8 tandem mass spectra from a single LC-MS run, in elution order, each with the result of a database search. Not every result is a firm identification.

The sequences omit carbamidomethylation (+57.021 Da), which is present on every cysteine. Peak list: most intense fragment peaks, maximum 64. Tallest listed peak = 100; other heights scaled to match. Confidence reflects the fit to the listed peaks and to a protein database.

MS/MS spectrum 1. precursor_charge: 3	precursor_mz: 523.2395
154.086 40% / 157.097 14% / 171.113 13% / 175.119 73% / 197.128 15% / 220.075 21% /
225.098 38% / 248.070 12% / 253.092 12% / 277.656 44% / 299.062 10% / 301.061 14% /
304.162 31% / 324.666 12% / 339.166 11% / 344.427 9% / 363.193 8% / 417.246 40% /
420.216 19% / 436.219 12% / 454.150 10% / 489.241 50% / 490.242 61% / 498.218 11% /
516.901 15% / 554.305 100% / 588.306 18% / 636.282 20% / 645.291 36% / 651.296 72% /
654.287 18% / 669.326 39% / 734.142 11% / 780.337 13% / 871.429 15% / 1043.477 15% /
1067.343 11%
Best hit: CSKFGDTTDHIER via the M+2 peak [secure]
Elemental formula: C64H100N20O24S
Matched peaks: 175.12 [y1], 220.08 [a2], 225.10 [internal DH-CO], 248.07 [b2], 253.09 [internal DH], 277.66 [y4(2+)], 304.16 [y2], 417.25 [y3], 436.22 [y7(2+)], 516.90 [precursor-NH3(3+)], 554.31 [y4], 669.33 [y5], 871.43 [y7], 1043.48 [y9]

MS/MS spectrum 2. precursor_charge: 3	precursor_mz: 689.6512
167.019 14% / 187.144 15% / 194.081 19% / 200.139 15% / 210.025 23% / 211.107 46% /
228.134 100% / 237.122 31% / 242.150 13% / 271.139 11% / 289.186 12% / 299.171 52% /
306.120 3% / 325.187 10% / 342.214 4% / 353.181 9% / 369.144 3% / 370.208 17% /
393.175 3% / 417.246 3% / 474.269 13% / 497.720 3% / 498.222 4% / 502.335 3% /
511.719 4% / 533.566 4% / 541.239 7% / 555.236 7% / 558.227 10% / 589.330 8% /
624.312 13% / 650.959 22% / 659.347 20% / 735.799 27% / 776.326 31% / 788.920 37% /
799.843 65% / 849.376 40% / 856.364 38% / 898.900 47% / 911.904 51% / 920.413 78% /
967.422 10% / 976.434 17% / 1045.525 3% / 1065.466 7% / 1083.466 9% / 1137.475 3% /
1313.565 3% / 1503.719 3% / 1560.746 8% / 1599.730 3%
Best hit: VQAAVGPMTESLGEGQGQAAK with a calcium ion in place of two protons (+37.947 Da) (unlocalised) [probable]
Matched peaks: 200.14 [a2], 211.11 [b2-NH3], 228.13 [b2], 242.15 [internal AAV], 271.14 [internal QAA], 289.19 [y3], 299.17 [b3], 325.19 [internal AVGP], 342.21 [a4], 353.18 [b4-NH3], 370.21 [b4], 417.25 [y4], 474.27 [y5], 659.35 [y7], 799.84 [y16(2+)], 849.38 [y17(2+)], 911.90 [y19-NH3(2+)], 920.41 [y19(2+)], 1045.53 [y11], 1313.57 [y13]

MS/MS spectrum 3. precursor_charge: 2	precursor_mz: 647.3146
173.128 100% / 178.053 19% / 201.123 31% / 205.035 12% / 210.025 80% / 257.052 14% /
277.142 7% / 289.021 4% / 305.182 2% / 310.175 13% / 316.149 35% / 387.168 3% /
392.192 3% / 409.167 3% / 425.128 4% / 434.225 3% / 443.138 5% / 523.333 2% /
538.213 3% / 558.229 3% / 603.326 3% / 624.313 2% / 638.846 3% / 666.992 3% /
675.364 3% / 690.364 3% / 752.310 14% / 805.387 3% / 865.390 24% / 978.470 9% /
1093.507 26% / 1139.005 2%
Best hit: SIDLLD(-h2o)DTEYK [outside chance]; or SIDLLDD(-h2o)TEYK [outside chance]; or SIDLLDDTE(-h2o)YK [outside chance]; or SIDLLDDT(-h2o)EYK [outside chance]
Matched peaks for the leading candidate: 173.13 [a2], 201.12 [b2], 310.18 [y2], 316.15 [b3], 443.14 [internal D(-h2o)DTE], 752.31 [y6], 865.39 [y7], 978.47 [y8], 1093.51 [y9]

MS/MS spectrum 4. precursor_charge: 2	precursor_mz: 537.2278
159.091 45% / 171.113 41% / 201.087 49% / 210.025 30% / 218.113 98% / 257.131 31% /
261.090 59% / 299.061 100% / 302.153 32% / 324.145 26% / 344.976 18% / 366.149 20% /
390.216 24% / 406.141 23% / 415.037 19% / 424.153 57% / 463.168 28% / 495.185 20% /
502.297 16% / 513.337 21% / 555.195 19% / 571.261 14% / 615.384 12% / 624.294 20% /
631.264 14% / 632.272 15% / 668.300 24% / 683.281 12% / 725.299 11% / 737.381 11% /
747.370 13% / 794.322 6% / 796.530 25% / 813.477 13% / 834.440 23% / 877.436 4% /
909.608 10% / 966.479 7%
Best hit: VAMMEYMAQ [secure]
Elemental formula: C45H72N10O14S3; Precursor mass error: +1.8 ppm; Specificity: one end was not made by the enzyme
Matched peaks: 171.11 [b2], 201.09 [y2-NH3], 218.11 [y2], 302.15 [b3], 366.15 [internal YMA], 406.14 [internal MEY-H2O], 424.15 [internal MEY], 463.17 [internal AMME], 495.19 [y4-NH3], 555.20 [internal MMEY], 725.30 [b6]

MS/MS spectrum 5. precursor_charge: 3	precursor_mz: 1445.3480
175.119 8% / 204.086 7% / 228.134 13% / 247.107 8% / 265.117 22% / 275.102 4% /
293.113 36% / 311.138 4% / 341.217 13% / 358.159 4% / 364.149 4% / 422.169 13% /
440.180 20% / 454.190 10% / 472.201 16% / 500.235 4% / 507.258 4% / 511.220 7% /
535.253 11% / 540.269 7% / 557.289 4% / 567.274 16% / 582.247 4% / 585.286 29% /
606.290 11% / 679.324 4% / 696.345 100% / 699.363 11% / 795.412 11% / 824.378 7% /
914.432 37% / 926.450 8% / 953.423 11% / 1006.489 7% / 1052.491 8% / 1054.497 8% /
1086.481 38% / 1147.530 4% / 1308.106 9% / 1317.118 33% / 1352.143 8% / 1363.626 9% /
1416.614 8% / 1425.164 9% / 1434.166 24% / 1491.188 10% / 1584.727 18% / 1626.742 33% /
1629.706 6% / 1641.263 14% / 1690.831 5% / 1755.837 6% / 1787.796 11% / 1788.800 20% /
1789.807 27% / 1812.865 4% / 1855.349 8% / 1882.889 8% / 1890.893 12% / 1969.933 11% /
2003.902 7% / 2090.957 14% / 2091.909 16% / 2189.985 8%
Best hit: EYFIAAEEVLWDYAPSQVN(deam)HGTGKPLNTDGDSETFFQR via the M+1 peak [favoured]; or EYFIAAEEVLWDYAPSQ(deam)VNHGTGKPLNTDGDSETFFQR via the M+1 peak [outside chance]
Matched peaks for the leading candidate: 175.12 [y1], 228.13 [internal QV], 265.12 [a2], 275.10 [b2-H2O], 293.11 [b2], 311.14 [internal YF], 358.16 [internal EEV], 422.17 [b3-H2O], 440.18 [b3], 535.25 [b4-H2O], 606.29 [b5-H2O], 824.38 [b7], 914.43 [y7], 953.42 [b8], 1052.49 [b9], 1086.48 [y9], 1308.11 [y24-H2O(2+)], 1317.12 [y24(2+)], 1416.61 [y12], 1425.16 [y26-H2O(2+)], 1434.17 [y26(2+)], 1584.73 [y28(2+)], 1626.74 [y14], 1641.26 [y29(2+)], 1855.35 [y33(2+)], 1890.89 [y34(2+)], 1969.93 [y18]

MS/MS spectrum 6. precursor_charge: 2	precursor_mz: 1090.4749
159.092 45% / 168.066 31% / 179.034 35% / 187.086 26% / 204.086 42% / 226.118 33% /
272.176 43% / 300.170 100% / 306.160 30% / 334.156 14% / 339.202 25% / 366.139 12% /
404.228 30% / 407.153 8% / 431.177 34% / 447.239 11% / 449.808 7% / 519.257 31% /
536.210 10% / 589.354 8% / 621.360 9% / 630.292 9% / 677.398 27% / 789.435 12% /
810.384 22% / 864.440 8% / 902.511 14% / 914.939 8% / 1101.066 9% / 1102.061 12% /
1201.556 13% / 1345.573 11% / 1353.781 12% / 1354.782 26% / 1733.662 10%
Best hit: LWFWSDGSEFDYQN(deam)WAK [probable]
Elemental formula: C105H130N22O30; Precursor mass error: +1.3 ppm
Matched peaks: 159.09 [immonium W], 272.18 [a2], 300.17 [b2], 404.23 [y3], 407.15 [internal DYQ], 447.24 [b3], 519.26 [y4], 536.21 [internal FWSD], 630.29 [y5-NH3], 810.38 [y6], 1345.57 [y11]

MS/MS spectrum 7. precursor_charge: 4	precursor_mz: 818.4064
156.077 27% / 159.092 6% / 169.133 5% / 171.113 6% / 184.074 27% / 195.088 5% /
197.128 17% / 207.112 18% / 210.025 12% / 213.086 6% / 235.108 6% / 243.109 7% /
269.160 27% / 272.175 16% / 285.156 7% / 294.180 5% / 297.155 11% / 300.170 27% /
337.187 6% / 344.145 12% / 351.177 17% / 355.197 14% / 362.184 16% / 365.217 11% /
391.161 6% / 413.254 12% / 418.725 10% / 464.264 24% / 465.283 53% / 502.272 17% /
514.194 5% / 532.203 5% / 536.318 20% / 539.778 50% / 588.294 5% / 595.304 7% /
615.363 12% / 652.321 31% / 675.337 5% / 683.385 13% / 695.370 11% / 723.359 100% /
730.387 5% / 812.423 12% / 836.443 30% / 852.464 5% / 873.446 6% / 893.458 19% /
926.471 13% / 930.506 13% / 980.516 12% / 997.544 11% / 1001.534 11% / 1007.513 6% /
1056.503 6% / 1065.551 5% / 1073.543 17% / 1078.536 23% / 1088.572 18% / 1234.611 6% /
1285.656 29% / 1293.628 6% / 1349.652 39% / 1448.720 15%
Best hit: HGGVIMGAIGNAVGLMDDLVGGM(ox)SALSDLHAFK via the M+1 peak [secure]
Elemental formula: C141H229N39O44S3
Matched peaks: 171.11 [internal IG], 195.09 [b2], 243.11 [internal GNA], 285.16 [internal IGN], 294.18 [y2], 344.15 [internal DDL], 351.18 [b4], 362.18 [b8(2+)], 365.22 [y3], 418.73 [b9(2+)], 464.26 [b5], 502.27 [y4], 539.78 [b12(2+)], 595.30 [b6], 615.36 [y5], 652.32 [b7], 675.34 [y13(2+)], 695.37 [a8], 723.36 [b8], 730.39 [y6], 836.44 [b9], 873.45 [y26(3+)], 893.46 [b10], 930.51 [y8], 1001.53 [y9], 1007.51 [b11], 1078.54 [b12], 1088.57 [y10], 1285.66 [y13-CH4SO], 1349.65 [y13], 1448.72 [y14]

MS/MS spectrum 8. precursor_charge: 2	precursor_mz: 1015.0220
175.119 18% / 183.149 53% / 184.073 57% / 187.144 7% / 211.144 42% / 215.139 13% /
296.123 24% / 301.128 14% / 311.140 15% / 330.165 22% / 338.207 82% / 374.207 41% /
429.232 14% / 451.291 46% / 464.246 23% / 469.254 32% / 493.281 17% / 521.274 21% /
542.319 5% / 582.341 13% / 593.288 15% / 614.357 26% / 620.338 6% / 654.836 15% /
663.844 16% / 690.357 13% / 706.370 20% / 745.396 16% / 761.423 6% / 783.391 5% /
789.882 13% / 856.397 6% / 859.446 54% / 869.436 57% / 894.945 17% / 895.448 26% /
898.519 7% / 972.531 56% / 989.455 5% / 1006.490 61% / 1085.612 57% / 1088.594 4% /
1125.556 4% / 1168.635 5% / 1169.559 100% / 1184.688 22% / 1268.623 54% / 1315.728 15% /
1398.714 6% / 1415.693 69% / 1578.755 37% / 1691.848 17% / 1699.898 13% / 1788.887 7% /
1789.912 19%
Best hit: (fo)-VLPIYFVYHYLETTSR [probable]
Elemental formula: C98H141N21O26; Precursor mass error: -3.1 ppm
Matched peaks: 175.12 [y1], 183.15 [internal LP-CO], 211.14 [internal LP], 301.13 [internal YH], 311.14 [internal YF], 338.21 [b3], 374.21 [internal PIY], 451.29 [b4], 464.25 [y4], 521.27 [internal PIYF], 593.29 [y5], 614.36 [b5], 706.37 [y6], 761.42 [b6], 789.88 [y12(2+)], 869.44 [y7], 894.95 [y14(2+)], 895.45 [y14(2+) isotope], 1006.49 [y8], 1169.56 [y9], 1268.62 [y10], 1415.69 [y11], 1578.76 [y12], 1691.85 [y13], 1788.89 [y14]

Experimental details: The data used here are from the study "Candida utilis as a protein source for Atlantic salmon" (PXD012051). The material is from Salmo salar. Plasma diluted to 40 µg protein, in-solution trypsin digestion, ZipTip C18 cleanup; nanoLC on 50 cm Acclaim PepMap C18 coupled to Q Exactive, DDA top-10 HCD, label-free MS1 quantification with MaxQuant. Recorded for this sample: material: blood plasma. The proteins underwent trypsin digestion. Instrument | Q Exactive.